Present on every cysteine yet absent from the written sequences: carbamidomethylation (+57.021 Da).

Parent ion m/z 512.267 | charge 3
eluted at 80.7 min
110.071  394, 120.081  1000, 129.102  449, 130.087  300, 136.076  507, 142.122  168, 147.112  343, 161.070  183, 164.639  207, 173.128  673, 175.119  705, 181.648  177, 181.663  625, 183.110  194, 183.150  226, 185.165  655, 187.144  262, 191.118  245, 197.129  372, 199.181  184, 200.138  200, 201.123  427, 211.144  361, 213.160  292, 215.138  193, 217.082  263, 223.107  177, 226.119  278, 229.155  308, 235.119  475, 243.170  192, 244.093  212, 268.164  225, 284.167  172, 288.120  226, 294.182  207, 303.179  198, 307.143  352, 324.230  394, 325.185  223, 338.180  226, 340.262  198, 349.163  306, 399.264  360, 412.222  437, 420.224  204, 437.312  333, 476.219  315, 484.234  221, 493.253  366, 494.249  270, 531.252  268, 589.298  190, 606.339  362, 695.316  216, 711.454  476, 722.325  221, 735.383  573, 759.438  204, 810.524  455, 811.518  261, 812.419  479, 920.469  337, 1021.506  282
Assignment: ITDALTGQELW[+3.9949]QR - 90%
PTMs: oxidation to kynurenine on W11 | Calculated monoisotopic mass: 1533.7787 Da | Bond coverage: 8 of 12 | From protein: Carboxypeptidase Rv3627c (Rv3627c, O06380) | Protein positions: 92-104 | Neutral mass: 1533.779 Da
Ions assigned: 175.12 y1, 187.14 a2, 197.13 b2-H2O, 215.14 b2, 303.18 y2, 476.22 y3-NH3, 493.25 y3, 606.34 y4, 735.38 y5, 920.47 y7, 1021.51 y8

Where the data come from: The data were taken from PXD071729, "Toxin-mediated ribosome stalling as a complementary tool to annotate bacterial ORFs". Species: Mycobacterium tuberculosis H37Rv. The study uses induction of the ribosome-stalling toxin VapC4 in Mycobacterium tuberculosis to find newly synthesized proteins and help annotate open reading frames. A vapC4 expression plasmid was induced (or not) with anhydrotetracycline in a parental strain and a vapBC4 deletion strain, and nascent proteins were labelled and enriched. Peptides were produced with trypsin as the protease. MS instrument: Orbitrap Eclipse.